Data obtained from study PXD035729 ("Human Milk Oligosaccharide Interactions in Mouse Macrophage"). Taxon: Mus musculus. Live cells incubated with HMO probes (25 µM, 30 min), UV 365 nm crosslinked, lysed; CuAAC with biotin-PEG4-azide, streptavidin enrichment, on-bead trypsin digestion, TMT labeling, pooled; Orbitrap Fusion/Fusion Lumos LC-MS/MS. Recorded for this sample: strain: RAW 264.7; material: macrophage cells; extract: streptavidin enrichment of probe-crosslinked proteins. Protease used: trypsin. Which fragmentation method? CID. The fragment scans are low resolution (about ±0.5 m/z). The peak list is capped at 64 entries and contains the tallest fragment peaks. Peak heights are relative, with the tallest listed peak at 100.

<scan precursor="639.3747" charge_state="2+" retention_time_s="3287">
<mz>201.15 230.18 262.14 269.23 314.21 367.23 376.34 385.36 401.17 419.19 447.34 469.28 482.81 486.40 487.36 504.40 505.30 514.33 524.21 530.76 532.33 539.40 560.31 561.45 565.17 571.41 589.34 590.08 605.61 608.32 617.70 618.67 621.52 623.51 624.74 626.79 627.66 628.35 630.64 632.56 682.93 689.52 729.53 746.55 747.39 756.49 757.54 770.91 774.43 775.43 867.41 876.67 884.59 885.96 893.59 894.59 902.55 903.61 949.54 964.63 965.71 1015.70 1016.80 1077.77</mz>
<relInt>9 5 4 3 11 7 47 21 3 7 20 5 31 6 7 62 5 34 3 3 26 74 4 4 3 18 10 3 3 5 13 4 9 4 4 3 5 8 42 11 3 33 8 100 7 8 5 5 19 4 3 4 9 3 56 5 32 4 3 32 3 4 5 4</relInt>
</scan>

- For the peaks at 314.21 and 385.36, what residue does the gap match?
  A difference of 71.15 is observed; it matches alanine (A), residue mass 71.04.

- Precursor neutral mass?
  First m/z − 1.00728, then × 2: 1276.735 Da.

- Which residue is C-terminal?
  It is lysine (K).

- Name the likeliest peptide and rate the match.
  TVIAFGGQQK[TMT6plex] [very strong, 99%]

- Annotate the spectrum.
  y5 at 746.55, y8^2+ at 539.40, y2 at 504.40, y6 at 893.59, y1 at 376.34, precursor-H2O^2+ at 630.64, b5-H2O at 514.33, y4 at 689.52, b9 at 902.55, y7 at 964.63, y7^2+ at 482.81, b5 at 532.33, b4 at 385.36, y6^2+ at 447.34, b8 at 774.43, b6-H2O at 571.41, b3 at 314.21, y3 at 632.56, b6 at 589.34, b2 at 201.15, b9-H2O at 884.59, b8-H2O at 756.49, b7-H2O at 628.35, y5-NH3 at 729.53, y5 M+1 at 747.39, b4-H2O at 367.23, y2-NH3 at 487.36, y2-H2O at 486.40, y6 M+1 at 894.59, y2 M+1 at 505.30, b8 M+1 at 775.43, b9 M+1 at 903.61, y8 at 1077.77, y7 M+1 at 965.71

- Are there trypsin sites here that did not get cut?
  No missed sites.

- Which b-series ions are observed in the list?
  b2, b3, b4, b5, b6, b8 and b9.